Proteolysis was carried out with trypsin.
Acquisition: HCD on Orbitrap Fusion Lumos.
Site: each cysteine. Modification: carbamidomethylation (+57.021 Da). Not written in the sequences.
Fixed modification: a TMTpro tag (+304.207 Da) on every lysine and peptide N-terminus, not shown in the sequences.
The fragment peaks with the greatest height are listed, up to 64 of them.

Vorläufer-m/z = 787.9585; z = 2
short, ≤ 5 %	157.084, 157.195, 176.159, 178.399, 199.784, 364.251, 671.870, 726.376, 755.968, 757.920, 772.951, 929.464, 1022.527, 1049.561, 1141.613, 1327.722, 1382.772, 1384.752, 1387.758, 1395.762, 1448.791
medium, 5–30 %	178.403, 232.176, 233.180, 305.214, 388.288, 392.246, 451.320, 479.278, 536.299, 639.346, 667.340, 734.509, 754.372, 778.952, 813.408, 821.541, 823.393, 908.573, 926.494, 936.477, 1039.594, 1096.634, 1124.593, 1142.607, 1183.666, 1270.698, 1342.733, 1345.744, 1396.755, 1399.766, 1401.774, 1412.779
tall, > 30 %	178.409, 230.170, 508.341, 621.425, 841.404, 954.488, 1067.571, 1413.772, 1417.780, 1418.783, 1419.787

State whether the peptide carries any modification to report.
Negative.

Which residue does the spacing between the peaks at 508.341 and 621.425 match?
A gap of 113.084 fits leucine or isoleucine (L/I), residue mass 113.084.

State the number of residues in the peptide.
Residues: 10.

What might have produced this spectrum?
SSGMSSLLGK (99%)

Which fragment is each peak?
305.214: tag ion, 364.251: a1, 392.246: b1, 451.320: y1, 479.278: b2, 508.341: y2, 536.299: b3, 621.425: y3, 639.346: a4, 667.340: b4, 726.376: a5, 734.509: y4, 754.372: b5, 778.952: precursor-H2O++, 813.408: a6, 821.541: y5, 823.393: b6-H2O, 841.404: b6, 908.573: y6, 926.494: a7, 936.477: b7-H2O, 954.488: b7, 1049.561: b8-H2O, 1067.571: b8, 1096.634: y8, 1124.593: b9, 1183.666: y9

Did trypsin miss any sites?
None present.

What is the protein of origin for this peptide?
Craniofacial development protein 1 (CFDP1, Q9UEE9), residues 221 to 230.